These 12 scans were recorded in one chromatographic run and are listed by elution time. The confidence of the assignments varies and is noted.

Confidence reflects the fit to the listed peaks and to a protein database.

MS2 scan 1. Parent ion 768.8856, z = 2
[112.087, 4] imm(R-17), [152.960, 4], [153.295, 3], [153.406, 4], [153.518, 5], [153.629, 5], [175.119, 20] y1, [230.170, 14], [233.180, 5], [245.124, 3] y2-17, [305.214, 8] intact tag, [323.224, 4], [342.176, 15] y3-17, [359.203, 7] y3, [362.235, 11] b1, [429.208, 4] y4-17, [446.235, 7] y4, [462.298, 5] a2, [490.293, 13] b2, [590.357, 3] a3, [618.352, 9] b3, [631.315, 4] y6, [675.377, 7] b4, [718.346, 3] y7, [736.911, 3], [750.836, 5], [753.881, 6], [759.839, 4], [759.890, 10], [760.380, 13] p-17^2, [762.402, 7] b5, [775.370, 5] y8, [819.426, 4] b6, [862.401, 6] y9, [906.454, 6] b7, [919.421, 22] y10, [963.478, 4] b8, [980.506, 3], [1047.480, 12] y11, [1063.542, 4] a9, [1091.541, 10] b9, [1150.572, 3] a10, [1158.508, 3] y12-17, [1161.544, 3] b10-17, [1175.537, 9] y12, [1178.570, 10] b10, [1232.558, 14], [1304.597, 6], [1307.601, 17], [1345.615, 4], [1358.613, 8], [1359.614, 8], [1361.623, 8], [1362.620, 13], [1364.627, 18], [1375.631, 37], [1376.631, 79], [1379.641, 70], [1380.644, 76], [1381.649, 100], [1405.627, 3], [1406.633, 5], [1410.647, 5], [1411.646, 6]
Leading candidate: [TMTpro]-GQQGSGSGQSPSR (prob. 0.99)

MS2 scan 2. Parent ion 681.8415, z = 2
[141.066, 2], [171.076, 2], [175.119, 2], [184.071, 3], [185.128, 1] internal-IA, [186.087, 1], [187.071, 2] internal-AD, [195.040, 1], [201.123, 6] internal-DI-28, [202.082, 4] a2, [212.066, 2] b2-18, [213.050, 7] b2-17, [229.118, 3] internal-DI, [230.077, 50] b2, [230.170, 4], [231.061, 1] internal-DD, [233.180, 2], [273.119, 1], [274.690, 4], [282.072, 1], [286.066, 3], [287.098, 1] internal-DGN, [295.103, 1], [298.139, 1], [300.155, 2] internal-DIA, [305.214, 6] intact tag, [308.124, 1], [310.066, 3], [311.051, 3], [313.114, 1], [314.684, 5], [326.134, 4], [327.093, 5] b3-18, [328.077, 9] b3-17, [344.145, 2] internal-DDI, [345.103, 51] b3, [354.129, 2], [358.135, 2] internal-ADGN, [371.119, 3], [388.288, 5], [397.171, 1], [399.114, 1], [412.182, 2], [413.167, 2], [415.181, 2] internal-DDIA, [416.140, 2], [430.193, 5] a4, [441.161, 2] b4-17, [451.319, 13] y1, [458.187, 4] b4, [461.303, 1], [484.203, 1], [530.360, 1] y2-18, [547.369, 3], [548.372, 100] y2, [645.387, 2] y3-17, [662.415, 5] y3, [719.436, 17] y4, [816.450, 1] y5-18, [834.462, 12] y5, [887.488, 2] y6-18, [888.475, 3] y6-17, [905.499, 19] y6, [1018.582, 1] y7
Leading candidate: NDDIADGNPK[TMTpro] (prob. 0.99)

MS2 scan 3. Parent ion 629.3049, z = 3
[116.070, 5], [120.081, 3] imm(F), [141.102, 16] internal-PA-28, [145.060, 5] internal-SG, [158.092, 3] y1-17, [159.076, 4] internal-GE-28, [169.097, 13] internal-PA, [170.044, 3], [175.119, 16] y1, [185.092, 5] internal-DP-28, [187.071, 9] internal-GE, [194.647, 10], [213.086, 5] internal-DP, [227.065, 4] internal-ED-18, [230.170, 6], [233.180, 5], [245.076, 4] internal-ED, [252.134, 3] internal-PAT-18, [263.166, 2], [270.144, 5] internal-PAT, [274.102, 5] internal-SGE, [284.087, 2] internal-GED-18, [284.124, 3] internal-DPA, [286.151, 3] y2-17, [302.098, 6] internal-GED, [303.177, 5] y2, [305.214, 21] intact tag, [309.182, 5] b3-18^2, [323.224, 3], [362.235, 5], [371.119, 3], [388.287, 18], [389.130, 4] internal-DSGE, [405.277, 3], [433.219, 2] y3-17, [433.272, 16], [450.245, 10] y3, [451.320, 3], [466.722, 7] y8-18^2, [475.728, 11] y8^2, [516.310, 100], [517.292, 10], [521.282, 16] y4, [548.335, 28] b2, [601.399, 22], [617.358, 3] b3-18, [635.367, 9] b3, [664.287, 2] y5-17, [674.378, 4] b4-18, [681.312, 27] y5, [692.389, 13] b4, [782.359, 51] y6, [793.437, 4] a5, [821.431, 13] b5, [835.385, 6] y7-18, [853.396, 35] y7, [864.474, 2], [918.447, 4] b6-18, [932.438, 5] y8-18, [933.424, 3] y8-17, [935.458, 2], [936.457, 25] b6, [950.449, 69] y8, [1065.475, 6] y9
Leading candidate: K[TMTpro]DSGEDPATC[Carbamidomethyl]AFQR (prob. 0.70); alternatively [TMTpro]-KDSGEDPATC[Carbamidomethyl]AFQR (prob. 0.25)
Too few site-determining ions to place the modification firmly.

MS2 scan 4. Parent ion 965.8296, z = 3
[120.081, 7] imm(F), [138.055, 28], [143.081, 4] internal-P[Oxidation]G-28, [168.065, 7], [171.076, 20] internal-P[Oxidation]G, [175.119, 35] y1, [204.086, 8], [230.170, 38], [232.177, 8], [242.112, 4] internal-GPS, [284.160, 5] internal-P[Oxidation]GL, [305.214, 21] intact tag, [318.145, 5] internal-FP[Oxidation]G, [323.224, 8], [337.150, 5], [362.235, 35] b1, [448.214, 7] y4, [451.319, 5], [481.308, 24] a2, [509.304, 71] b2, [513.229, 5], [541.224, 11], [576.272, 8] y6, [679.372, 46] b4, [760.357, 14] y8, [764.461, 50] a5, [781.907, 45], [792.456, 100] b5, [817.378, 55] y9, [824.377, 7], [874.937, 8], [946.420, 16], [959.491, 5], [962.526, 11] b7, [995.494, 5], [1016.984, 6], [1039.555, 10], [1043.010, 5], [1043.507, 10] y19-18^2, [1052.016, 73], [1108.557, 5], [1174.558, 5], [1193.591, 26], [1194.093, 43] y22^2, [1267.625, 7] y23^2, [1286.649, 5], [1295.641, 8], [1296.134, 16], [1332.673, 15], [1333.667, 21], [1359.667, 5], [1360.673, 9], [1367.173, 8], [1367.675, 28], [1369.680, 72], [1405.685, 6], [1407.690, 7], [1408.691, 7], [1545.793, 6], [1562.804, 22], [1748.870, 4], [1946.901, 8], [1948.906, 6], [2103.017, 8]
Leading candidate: [TMTpro]-GFP[Oxidation]GLP[Oxidation]GP[Oxidation]SGEP[Oxidation]GK[TMTpro]QGPSGASGER (prob. 0.35); alternatively something unlisted (prob. 0.65)

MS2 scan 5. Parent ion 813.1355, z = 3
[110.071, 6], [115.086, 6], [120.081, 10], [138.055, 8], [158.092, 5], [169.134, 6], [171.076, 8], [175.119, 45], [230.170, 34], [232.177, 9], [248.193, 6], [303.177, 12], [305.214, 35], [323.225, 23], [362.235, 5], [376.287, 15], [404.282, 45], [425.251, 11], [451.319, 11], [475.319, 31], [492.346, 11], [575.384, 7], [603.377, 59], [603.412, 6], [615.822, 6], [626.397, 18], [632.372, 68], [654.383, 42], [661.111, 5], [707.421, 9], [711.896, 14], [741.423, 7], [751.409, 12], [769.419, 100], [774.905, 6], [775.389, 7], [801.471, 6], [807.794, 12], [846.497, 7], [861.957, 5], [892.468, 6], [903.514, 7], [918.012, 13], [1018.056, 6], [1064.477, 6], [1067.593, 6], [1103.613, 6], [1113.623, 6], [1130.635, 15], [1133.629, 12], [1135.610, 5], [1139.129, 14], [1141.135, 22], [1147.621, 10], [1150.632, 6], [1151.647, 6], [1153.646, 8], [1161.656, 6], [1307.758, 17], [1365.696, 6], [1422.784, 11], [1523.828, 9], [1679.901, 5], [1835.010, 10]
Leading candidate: unassigned

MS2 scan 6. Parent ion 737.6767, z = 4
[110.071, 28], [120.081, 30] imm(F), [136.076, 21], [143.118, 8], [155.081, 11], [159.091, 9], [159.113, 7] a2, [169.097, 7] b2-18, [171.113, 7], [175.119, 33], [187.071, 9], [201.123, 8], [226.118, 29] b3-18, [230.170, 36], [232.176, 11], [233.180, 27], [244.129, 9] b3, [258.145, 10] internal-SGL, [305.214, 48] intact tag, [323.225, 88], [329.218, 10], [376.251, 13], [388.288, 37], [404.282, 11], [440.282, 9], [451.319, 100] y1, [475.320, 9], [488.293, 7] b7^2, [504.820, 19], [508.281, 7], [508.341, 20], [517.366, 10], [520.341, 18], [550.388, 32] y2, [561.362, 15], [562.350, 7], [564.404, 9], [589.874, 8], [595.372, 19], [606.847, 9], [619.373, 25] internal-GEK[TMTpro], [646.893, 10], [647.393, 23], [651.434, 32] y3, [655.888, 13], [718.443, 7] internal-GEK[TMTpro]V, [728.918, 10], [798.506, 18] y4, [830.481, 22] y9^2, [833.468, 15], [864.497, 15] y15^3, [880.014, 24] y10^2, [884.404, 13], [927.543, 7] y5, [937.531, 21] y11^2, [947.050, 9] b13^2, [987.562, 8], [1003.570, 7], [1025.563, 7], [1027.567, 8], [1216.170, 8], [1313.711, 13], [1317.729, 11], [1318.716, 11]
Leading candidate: VSGLGEK[TMTpro]VDVGK[TMTpro]DQEFTVK[TMTpro] (prob. 0.99)

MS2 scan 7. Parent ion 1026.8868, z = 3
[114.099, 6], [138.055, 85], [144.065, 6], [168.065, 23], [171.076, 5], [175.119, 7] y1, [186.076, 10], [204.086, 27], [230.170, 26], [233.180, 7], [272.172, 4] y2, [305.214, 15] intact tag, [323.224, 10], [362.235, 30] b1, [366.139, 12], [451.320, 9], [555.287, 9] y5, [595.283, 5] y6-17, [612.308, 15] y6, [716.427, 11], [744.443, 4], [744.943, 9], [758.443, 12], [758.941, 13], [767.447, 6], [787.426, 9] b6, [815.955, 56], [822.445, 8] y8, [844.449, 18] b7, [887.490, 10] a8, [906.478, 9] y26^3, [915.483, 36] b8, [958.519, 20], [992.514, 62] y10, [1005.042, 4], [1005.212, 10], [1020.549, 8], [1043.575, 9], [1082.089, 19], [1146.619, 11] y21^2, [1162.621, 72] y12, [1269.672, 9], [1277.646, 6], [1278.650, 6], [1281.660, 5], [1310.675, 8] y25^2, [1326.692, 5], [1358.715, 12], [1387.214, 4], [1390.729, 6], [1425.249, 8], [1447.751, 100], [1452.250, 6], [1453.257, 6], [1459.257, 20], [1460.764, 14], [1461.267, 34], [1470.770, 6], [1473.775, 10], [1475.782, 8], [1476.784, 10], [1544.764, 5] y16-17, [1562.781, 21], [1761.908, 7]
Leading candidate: [TMTpro]-GPP[Oxidation]GSAGAP[Oxidation]GK[TMTpro]DGLNGLP[Oxidation]GPIGP[Oxidation]P[Oxidation]GPR (prob. 0.30); alternatively something unlisted (prob. 0.70)

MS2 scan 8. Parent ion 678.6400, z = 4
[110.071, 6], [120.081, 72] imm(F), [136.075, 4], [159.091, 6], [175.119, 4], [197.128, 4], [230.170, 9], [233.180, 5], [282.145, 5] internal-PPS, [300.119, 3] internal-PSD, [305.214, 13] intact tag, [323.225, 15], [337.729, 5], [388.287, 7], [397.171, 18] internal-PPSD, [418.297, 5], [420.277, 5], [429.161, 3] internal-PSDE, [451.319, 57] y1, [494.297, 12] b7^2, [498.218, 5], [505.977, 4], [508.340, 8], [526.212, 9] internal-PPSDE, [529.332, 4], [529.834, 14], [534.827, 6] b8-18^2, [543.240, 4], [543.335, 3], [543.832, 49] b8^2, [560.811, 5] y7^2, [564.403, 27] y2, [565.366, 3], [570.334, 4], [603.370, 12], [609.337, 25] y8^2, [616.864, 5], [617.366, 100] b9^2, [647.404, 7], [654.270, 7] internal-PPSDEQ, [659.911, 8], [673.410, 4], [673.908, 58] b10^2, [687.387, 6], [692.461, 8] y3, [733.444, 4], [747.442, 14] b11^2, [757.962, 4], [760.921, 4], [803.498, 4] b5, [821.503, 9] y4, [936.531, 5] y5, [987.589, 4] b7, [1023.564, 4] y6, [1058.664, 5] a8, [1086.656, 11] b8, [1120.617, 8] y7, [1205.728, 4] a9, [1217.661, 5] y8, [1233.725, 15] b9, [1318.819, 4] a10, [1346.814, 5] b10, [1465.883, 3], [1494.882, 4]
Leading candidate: [TMTpro]-RTVAAPSVFIFPPSDEQLK[TMTpro] via the M+1 peak (prob. 0.99)

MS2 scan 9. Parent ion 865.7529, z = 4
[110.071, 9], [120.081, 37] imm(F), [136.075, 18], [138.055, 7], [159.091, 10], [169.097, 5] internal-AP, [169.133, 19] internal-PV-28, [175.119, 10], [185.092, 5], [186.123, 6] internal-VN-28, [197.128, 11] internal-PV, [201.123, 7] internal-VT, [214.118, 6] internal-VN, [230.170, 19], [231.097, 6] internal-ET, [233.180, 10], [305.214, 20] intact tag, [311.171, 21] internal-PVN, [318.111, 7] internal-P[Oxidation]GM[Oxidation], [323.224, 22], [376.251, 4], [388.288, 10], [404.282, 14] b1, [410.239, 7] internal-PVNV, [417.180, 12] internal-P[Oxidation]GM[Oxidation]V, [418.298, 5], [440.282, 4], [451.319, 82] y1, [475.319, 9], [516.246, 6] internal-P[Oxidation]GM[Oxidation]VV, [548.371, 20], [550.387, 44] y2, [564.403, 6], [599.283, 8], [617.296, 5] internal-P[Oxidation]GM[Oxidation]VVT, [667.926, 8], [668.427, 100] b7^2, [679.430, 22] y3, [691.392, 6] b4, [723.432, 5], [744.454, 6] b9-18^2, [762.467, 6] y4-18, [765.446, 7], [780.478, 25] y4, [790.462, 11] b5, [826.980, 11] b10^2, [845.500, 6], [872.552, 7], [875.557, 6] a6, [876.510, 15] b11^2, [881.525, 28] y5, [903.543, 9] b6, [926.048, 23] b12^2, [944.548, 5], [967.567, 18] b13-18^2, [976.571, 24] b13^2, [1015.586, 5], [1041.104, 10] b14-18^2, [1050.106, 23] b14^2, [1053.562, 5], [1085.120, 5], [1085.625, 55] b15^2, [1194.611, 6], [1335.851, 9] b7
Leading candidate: [TMTpro]-VETGVLK[TMTpro]P[Oxidation]GM[Oxidation]VVTFAPVNVTTEVK[TMTpro] (prob. 0.75); alternatively something unlisted (prob. 0.25)

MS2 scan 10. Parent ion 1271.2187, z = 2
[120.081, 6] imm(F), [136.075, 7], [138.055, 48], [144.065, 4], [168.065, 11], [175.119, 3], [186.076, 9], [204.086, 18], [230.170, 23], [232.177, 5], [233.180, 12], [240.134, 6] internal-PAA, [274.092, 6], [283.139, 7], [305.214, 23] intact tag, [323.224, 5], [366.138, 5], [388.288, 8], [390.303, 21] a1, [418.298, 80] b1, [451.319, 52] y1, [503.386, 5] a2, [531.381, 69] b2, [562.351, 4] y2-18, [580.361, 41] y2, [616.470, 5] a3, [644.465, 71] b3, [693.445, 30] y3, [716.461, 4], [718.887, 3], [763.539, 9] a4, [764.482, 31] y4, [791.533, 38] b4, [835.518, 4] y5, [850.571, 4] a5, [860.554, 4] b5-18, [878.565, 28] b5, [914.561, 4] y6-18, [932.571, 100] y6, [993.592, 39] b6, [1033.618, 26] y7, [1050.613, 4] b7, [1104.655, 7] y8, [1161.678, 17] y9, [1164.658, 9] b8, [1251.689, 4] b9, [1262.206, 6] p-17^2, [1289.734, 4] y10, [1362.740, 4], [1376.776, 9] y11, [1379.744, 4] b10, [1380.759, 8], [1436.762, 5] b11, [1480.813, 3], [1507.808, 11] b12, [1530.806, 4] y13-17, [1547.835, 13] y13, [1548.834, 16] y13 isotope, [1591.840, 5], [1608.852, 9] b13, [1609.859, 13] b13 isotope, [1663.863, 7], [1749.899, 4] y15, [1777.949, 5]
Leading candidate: [TMTpro]-LLLFSDGNSQGATPAAIEK[TMTpro] via the M+1 peak (prob. 0.99)

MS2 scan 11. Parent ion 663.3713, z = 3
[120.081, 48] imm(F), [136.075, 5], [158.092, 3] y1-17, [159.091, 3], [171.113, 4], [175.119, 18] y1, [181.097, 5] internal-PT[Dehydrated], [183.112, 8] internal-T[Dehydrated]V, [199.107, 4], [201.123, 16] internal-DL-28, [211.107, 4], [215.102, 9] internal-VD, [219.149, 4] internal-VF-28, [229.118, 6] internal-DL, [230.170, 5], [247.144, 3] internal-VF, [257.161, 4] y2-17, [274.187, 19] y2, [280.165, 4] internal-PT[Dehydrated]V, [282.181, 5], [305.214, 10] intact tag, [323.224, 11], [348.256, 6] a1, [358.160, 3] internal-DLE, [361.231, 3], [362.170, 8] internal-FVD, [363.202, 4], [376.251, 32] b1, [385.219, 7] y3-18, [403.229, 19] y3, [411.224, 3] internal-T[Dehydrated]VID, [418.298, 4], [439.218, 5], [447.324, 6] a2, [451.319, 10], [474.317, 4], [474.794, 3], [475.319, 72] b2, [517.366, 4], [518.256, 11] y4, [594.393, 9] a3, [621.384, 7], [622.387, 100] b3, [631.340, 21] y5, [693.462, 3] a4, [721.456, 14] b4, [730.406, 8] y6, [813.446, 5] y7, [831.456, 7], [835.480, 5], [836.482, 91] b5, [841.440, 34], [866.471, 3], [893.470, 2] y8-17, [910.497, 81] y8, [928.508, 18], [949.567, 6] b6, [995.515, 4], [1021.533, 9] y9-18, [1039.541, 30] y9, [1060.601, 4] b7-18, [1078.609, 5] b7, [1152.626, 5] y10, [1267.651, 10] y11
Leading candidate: [TMTpro]-AVFVDLEPT[Dehydrated]VIDEVR (prob. 0.85); alternatively something unlisted (prob. 0.15)

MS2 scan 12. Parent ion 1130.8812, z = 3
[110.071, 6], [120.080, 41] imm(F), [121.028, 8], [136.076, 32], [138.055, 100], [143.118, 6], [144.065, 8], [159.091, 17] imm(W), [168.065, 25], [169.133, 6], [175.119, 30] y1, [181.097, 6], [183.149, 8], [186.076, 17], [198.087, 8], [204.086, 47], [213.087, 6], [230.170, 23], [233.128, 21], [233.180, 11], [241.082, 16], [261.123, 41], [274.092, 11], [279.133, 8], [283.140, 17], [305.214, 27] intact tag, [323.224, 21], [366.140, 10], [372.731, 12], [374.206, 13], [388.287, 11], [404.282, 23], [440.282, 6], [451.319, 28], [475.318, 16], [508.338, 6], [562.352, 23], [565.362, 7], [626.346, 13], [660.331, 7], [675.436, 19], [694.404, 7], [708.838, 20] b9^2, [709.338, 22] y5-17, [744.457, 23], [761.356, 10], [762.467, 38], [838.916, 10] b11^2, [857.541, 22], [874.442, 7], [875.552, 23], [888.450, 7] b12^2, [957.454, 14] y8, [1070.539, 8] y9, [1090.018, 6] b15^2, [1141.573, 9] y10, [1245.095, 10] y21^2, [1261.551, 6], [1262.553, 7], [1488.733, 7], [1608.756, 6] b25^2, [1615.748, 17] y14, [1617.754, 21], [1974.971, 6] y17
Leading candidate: [TMTpro]-FSTFDRDQDLFVQN[Deamidated]C[Carbamidomethyl]AALSSGAFWFR (prob. 0.30); alternatively [TMTpro]-FSTFDRDQDLFVQ[Deamidated]NC[Carbamidomethyl]AALSSGAFWFR (prob. 0.25); alternatively [TMTpro]-FSTFDRDQDLFVQNC[Carbamidomethyl]AALSSGAFWFR via the M+1 peak (prob. 0.20); alternatively something unlisted (prob. 0.25)

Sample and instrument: Species sampled: Homo sapiens. Proteins were proteolysed with trypsin. Spectra from Orbitrap Exploris 480, fragmentation method HCD.